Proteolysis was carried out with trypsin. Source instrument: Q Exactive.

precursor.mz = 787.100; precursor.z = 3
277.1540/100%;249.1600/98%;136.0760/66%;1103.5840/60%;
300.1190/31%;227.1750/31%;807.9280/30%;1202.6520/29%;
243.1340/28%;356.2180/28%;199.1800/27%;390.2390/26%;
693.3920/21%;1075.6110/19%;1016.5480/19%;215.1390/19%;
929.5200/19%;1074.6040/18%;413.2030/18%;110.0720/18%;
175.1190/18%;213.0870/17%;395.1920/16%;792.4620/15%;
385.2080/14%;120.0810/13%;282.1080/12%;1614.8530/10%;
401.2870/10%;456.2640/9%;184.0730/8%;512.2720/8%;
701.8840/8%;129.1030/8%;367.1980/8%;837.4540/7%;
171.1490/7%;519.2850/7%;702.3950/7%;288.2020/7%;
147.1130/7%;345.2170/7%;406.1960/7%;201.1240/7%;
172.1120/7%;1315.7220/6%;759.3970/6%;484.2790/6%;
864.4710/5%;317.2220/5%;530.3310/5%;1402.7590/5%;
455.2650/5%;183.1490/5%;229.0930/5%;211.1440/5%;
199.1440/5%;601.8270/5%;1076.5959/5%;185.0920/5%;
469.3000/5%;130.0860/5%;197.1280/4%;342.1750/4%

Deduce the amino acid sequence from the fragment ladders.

A neutral mass of 2358.278 Da follows from the precursor at m/z 787.100 with charge 3+.

y ladder (C-terminus first), start = water + proton (19.018):
y1 175.1190: +156.1012 = R
y2 288.2020: +113.0830 = L/I
y3 401.2870: +113.0850 = L/I
y4 530.3310: +129.0440 = E
y5 693.3920: +163.0610 = Y
y6 792.4620: +99.0700 = V
y7 929.5200: +137.0580 = H
y8 1016.5480: +87.0280 = S
y9 1103.5840: +87.0360 = S
y10 1202.6520: +99.0680 = V
y11 1315.7220: +113.0700 = L/I
y12 1402.7590: +87.0370 = S
y14 1614.8530: +212.0940 = a gap that could be D + P
Mass difference, last y ion to MH+: 744.43 = an unresolved gap

b series, N-terminal end first, starting from the mass of a proton (1.007):
b2 277.1540: +276.1467 = a gap that could be L/I + Y
b3 390.2390: +113.0850 = L/I

Across the two ladders, b 390.2390 to the complement of y 1614.8530: 355.20 = an unresolved gap

So far the sequence reads [276.1467]L[355.20][212.0940]SLVSSHVYELLR, with masses in place of the unread parts. L stands for leucine or isoleucine, which have the same mass.

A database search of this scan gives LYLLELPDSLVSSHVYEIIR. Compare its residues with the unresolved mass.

Gap 276.1467 -> LY (276.147)
Gap 355.20 -> LEL (355.211)
Gap 212.0940 -> PD (212.080)
The whole peptide comes to 2358.283 Da, against 2358.278 measured.

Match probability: 0.99
Peak labels: 277.1540 (b2) | 249.1600 (a2) | 136.0760 (Imm-Y) | 1103.5840 (y9) | 300.1190 (int PDS) | 227.1750 (int LL) | 807.9280 (y14 2+) | 1202.6520 (y10) | 243.1340 (int LE) | 356.2180 (int LLE) | 199.1800 (int LL-CO) | 390.2390 (b3) | 693.3920 (y5) | 1016.5480 (y8) | 215.1390 (int LE-CO) | 929.5200 (y7) | 413.2030 (int LPDS) | 110.0720 (Imm-H) | 175.1190 (y1) | 213.0870 (int PD) | 792.4620 (y6) | 282.1080 (int PDS-H2O) | 1614.8530 (y14) | 401.2870 (y3) | 456.2640 (y7-H2O 2+) | 512.2720 (int PDSLV) | 701.8840 (y12 2+) | 519.2850 (int YLLE) | 288.2020 (y2) | 406.1960 (int YEI) | 201.1240 (int SL) | 1315.7220 (y11) | 759.3970 (y13 2+) | 864.4710 (y15 2+) | 530.3310 (y4) | 1402.7590 (y12) | 183.1490 (int LP-CO) | 211.1440 (int LP) | 601.8270 (y10 2+) | 185.0920 (int PD-CO) | 469.3000 (int LLEL)